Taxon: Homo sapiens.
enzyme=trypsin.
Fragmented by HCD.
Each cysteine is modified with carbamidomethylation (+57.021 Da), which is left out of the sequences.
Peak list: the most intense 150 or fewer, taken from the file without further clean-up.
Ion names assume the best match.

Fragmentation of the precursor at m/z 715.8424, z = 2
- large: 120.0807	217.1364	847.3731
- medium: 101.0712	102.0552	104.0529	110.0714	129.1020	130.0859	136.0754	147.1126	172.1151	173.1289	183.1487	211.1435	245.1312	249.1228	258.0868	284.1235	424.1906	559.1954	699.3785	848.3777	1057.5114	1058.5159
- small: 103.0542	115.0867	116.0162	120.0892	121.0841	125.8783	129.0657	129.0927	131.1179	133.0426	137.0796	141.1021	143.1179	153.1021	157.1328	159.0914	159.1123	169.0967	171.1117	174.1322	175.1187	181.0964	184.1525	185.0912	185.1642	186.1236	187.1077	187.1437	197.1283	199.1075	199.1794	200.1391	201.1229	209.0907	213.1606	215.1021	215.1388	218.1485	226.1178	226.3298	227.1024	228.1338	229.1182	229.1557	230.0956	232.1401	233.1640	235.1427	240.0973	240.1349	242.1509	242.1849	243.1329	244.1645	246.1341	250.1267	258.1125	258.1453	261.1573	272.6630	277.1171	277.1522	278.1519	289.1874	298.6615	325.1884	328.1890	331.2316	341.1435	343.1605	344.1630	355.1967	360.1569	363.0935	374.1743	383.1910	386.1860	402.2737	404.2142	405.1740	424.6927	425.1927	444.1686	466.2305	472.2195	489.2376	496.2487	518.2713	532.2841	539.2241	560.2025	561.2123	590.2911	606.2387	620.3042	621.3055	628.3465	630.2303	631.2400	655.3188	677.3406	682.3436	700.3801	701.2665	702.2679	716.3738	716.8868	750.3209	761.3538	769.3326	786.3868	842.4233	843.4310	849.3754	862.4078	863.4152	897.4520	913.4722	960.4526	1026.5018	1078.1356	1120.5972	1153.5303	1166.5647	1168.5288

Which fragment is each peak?
- 102.0552: E immonium
- 104.0529: M immonium
- 129.1020: y1-H2O
- 130.0859: y1-NH3
- 133.0426: C(cam) immonium
- 147.1126: y1
- 159.0914: W immonium
- 200.1391: y2-H2O
- 201.1229: y2-NH3
- 217.1364: a2
- 218.1485: y2
- 245.1312: b2
- 246.1341: b2 iso1
- 289.1874: y3
- 374.1743: b3
- 404.2142: y4
- 424.1906: y7^2
- 424.6927: y7^2 iso1
- 425.1927: y7^2 iso2
- 444.1686: internal-PCW
- 472.2195: y8-NH3^2
- 559.1954: internal-PCWD
- 560.2025: internal-PCWD iso1
- 590.2911: y5
- 630.2303: internal-PCWDA
- 701.2665: internal-PCWDAA
- 702.2679: internal-PCWDAA iso1
- 750.3209: y6
- 769.3326: internal-PLPCWD
- 847.3731: y7
- 848.3777: y7 iso1
- 849.3754: y7 iso2
- 960.4526: y8
- 1057.5114: y9
- 1058.5159: y9 iso1

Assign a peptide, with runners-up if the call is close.
* MLEPLPCWDAAK, 99%

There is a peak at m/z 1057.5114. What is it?
The ion at m/z 1057.5114 is y9, corresponding to the last 9 residues (PLPCWDAAK), charge 1+.

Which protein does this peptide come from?
Inositol-trisphosphate 3-kinase B (ITPKB, P27987), residues 475 to 486.

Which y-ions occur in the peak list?
y1, y2, y3, y4, y5, y6, y7, y8 and y9.